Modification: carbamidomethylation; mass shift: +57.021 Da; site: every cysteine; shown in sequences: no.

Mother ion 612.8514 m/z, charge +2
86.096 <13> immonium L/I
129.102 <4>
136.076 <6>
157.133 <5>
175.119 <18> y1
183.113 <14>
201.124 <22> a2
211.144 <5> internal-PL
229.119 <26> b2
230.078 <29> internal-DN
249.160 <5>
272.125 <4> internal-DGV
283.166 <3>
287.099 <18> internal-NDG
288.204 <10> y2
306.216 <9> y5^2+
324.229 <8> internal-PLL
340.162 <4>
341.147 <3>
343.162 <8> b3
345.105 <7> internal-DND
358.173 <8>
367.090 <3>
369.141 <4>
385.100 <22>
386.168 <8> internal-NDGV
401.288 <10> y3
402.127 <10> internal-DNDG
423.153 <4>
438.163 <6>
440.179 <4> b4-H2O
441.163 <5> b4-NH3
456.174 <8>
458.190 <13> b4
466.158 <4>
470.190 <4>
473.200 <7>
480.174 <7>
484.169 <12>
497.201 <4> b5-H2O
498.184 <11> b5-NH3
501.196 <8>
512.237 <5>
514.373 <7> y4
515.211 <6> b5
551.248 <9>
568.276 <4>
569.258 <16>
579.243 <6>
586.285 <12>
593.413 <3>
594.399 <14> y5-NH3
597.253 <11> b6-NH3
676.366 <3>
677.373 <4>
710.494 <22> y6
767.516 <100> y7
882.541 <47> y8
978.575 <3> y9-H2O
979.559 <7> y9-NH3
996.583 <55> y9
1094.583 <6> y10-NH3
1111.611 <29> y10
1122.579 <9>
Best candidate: LDNDGVPLLLR [confident]
Mods: none | Theoretical neutral mass: 1223.6874 Da | Precursor error: +0.7 ppm | Share of listed intensity explained: 72% | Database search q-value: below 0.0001 | Precursor neutral mass: 1223.688 Da

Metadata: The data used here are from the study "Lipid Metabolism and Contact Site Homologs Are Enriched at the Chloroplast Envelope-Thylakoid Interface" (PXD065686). The sample was obtained from Lathyrus oleraceus. Sample details: material: chloroplast membrane fraction; extract: sucrose gradient membrane fraction, in-gel tryptic digest. Enzymatic digestion was performed using trypsin. Tandem mass spectra were obtained on Orbitrap Eclipse.